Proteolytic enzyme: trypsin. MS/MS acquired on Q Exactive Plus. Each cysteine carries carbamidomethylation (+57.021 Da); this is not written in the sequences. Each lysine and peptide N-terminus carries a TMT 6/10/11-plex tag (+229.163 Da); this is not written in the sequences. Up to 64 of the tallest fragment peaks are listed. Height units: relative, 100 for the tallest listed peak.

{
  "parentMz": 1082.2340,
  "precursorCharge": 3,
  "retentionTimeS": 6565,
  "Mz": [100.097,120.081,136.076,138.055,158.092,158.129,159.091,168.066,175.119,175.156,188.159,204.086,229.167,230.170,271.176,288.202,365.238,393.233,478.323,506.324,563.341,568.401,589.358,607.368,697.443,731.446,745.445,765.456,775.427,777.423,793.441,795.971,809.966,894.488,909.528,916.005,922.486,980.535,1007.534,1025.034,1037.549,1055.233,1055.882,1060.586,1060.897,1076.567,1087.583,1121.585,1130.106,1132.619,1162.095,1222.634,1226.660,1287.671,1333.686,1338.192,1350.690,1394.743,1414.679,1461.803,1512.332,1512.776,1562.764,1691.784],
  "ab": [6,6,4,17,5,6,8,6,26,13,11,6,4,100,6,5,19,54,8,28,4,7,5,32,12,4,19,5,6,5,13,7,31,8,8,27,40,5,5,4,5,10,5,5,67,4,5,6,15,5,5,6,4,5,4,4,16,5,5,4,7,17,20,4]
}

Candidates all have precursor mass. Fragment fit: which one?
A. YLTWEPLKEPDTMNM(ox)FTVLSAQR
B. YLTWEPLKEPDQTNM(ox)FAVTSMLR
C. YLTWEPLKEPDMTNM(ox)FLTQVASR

Select B (YLTWEPLKEPDQTNM(ox)FAVTSMLR).

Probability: 98%
Identified fragments: 175.119 (y1 +R) | 288.202 (y2 +L) | 777.423 (y7) | 1414.679 (y12) | 1162.095 (y18++) | 393.233 (b1 +Y) | 607.368 (b3 +LT) | 793.441 (b4 +W) | 922.486 (b5 +E) | 1132.619 (b7 +PL) | 745.445 (b8++ +K) | 809.966 (b9++ +E) | 916.005 (b11++ +PD) | 1087.583 (b14++ +QTN) | 158.092 (y1-NH3) | 271.176 (y2-NH3) | 1007.534 (y9-CH4SO) | 1350.690 (y12-CH4SO) | 1562.764 (y14-CH4SO) | 1130.106 (y18-CH4SO++) | 589.358 (b3-H2O) | 775.427 (b4-H2O) | 365.238 (a1) | 478.323 (a2) | 894.488 (a5) | 1060.897 (parent-CH4SO+++) | 568.401 (int PLK) | 697.443 (int EPLK) | 909.528 (int PLKEPD) | 120.081 (F immonium) | 136.076 (Y immonium) | 159.091 (W immonium) | 230.170 (whole tag)